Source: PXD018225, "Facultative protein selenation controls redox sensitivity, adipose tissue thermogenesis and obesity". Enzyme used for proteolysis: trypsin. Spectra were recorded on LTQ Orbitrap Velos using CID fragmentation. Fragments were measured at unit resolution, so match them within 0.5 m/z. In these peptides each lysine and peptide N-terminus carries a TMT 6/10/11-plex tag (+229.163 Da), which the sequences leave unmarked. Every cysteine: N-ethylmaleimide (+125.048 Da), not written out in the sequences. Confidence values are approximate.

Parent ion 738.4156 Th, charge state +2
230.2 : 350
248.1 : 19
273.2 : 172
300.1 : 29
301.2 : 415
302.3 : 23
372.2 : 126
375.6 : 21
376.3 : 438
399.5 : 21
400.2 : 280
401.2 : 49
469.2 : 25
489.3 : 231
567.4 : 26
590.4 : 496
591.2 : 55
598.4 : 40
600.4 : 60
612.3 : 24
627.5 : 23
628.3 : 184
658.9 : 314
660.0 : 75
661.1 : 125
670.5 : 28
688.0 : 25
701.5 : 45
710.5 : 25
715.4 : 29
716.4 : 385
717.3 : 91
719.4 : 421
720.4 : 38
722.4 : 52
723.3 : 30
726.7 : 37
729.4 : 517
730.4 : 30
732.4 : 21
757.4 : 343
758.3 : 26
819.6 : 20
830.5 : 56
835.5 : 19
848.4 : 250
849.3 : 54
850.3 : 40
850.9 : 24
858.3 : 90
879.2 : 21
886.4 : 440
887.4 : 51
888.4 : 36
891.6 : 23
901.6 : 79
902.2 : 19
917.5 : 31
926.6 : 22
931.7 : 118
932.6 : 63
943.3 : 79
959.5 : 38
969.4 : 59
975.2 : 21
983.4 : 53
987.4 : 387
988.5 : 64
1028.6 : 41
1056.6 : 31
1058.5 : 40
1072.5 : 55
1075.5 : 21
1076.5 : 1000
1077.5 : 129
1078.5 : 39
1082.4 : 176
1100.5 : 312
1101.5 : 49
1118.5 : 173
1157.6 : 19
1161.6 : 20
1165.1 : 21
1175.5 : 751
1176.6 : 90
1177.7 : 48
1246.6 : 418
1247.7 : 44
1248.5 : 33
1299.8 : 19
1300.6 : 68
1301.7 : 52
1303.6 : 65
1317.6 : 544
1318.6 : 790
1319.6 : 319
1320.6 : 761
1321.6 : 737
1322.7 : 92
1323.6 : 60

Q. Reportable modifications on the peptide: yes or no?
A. No, none.

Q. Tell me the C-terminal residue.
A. Lysine, K.

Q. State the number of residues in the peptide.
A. 8 residues in total.

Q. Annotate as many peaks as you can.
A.
| m/z | ion |
|---|---|
| 376.3 | y1 |
| 489.3 | y2 |
| 590.4 | y3 |
| 719.4 | y4 |
| 848.4 | y5 |
| 1076.5 | y6 |
| 1175.5 | y7 |
| 301.2 | b1 |
| 400.2 | b2 |
| 628.3 | b3 |
| 757.4 | b4 |
| 886.4 | b5 |
| 987.4 | b6 |
| 1100.5 | b7 |
| 701.5 | y4-18 |
| 830.5 | y5-18 |
| 1058.5 | y6-18 |
| 1157.6 | y7-18 |
| 969.4 | b6-18 |
| 1082.4 | b7-18 |
| 273.2 | a1 |
| 372.2 | a2 |
| 600.4 | a3 |
| 858.3 | a5 |
| 959.5 | a6 |
| 1072.5 | a7 |
| 729.4 | parent-18(2+) |
| 401.2 | b2 13C |
| 591.2 | y3 13C |
| 720.4 | y4 13C |
| 758.3 | b4 13C |
| 849.3 | y5 13C |
| 887.4 | b5 13C |
| 988.5 | b6 13C |
| 1077.5 | y6 13C |
| 1101.5 | b7 13C |
| 1176.6 | y7 13C |

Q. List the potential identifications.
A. AVCEETLK
How sure: 99%
Lower-ranked matches: n/a

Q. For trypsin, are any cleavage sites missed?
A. Zero missed sites.

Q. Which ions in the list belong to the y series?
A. y1, y2, y3, y4, y5, y6 and y7.

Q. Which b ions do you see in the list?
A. b1, b2, b3, b4, b5, b6 and b7.

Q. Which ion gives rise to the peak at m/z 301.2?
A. m/z 301.2 represents b1, namely the first residue (A), charge 1+.